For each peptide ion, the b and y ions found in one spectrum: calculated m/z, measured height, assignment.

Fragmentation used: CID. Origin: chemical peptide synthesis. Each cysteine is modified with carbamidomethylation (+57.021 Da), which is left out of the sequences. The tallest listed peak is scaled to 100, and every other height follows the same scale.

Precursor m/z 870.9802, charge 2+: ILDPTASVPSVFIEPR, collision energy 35
[
[1514.785]=2 <y(14)>
[1469.789]=4 <b(14)>
[1399.758]=5 <y(13)>
[1340.746]=3 <b(13)>
[1302.705]=1 <y(12)>
[1227.662]=1 <b(12)>
[1201.658]=5 <y(11)>
[1130.620]=21 <y(10)>
[1080.594]=6 <b(11)>
[1043.588]=13 <y(9)>
[944.520]=100 <y(8)>
[797.440]=44 <b(8)>
[760.435]=2 <y(6)>
[757.896]=12 <y(14)^2+>
[700.383]=32 <y(13)^2+>
[698.372]=6 <b(7)>
[661.367]=15 <y(5)>
[611.340]=11 <b(6)>
[540.303]=1 <b(5)>
[514.298]=2 <y(4)>
[401.214]=4 <y(3)>
[342.202]=1 <b(3)>
[272.172]=4 <y(2)>
]

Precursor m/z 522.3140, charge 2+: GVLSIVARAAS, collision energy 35
[
[938.578]=3 <b(10)>
[867.541]=21 <b(9)>
[796.504]=10 <b(8)>
[774.447]=3 <y(8)>
[687.415]=2 <y(7)>
[640.403]=6 <b(7)>
[574.331]=16 <y(6)>
[569.366]=5 <b(6)>
[493.803]=35 <y(10)^2+>
[475.262]=6 <y(5)>
[470.297]=100 <b(5)>
[444.269]=3 <y(9)^2+>
[434.274]=37 <b(9)^2+>
[404.225]=7 <y(4)>
[398.756]=6 <b(8)^2+>
[357.213]=2 <b(4)>
[270.181]=1 <b(3)>
[248.124]=1 <y(3)>
[177.087]=2 <y(2)>
]

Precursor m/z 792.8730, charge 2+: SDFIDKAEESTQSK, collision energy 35
[
[1438.633]=6 <b(13)>
[1351.601]=6 <b(12)>
[1235.611]=7 <y(11)>
[1223.543]=3 <b(11)>
[1122.495]=52 <b(10)>
[1035.463]=16 <b(9)>
[1007.500]=42 <y(9)>
[906.420]=15 <b(8)>
[879.405]=81 <y(8)>
[808.368]=31 <y(7)>
[777.378]=20 <b(7)>
[749.357]=11 <y(13)^2+>
[719.820]=7 <b(13)^2+>
[706.341]=6 <b(6)>
[691.844]=100 <y(12)^2+>
[679.326]=26 <y(6)>
[676.304]=2 <b(12)^2+>
[618.309]=16 <y(11)^2+>
[578.246]=15 <b(5)>
[561.751]=8 <b(10)^2+>
[550.283]=25 <y(5)>
[518.235]=3 <b(9)^2+>
[504.254]=7 <y(9)^2+>
[463.219]=17 <b(4)>
[453.714]=4 <b(8)^2+>
[440.206]=1 <y(8)^2+>
[404.688]=5 <y(7)^2+>
[389.193]=2 <b(7)^2+>
[362.203]=3 <y(3)>
[350.135]=26 <b(3)>
[234.145]=3 <y(2)>
]

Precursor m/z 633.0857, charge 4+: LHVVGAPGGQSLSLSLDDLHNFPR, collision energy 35
[
[1003.532]=1 <b(11)>
[976.995]=1 <y(18)^2+>
[928.469]=8 <y(17)^2+>
[916.500]=4 <b(10)>
[899.958]=4 <y(16)^2+>
[871.447]=8 <y(15)^2+>
[807.418]=52 <y(14)^2+>
[788.441]=4 <b(9)>
[763.902]=43 <y(13)^2+>
[760.397]=3 <y(22)^3+>
[758.928]=1 <b(16)^2+>
[731.420]=5 <b(8)>
[727.375]=2 <y(21)^3+>
[707.360]=100 <y(12)^2+>
[702.386]=7 <b(15)^2+>
[694.352]=3 <y(20)^3+>
[675.345]=2 <y(19)^3+>
[663.844]=30 <y(11)^2+>
[658.870]=9 <b(14)^2+>
[651.666]=72 <y(18)^3+>
[619.315]=2 <y(17)^3+>
[607.302]=37 <y(10)^2+>
[602.328]=20 <b(13)^2+>
[600.308]=4 <y(16)^3+>
[581.300]=6 <y(15)^3+>
[577.346]=47 <b(6)>
[563.786]=14 <y(9)^2+>
[558.812]=26 <b(12)^2+>
[538.614]=5 <y(14)^3+>
[533.283]=6 <y(4)>
[509.604]=2 <y(13)^3+>
[507.244]=8 <y(8)^2+>
[506.309]=2 <b(5)>
[502.270]=10 <b(11)^2+>
[458.754]=13 <b(10)^2+>
[449.287]=5 <b(4)>
[394.724]=5 <b(9)^2+>
[392.217]=3 <y(6)^2+>
[366.214]=2 <b(8)^2+>
[350.219]=5 <b(3)>
[337.703]=2 <b(7)^2+>
[335.675]=1 <y(5)^2+>
[251.150]=3 <b(2)>
]

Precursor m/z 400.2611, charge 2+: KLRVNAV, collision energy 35
[
[682.436]=23 <b(6)>
[671.420]=100 <y(6)>
[611.399]=17 <b(5)>
[558.336]=37 <y(5)>
[497.356]=9 <b(4)>
[341.722]=83 <b(6)^2+>
[306.203]=11 <b(5)^2+>
[303.166]=3 <y(3)>
[189.123]=17 <y(2)>
[118.086]=9 <y(1)>
]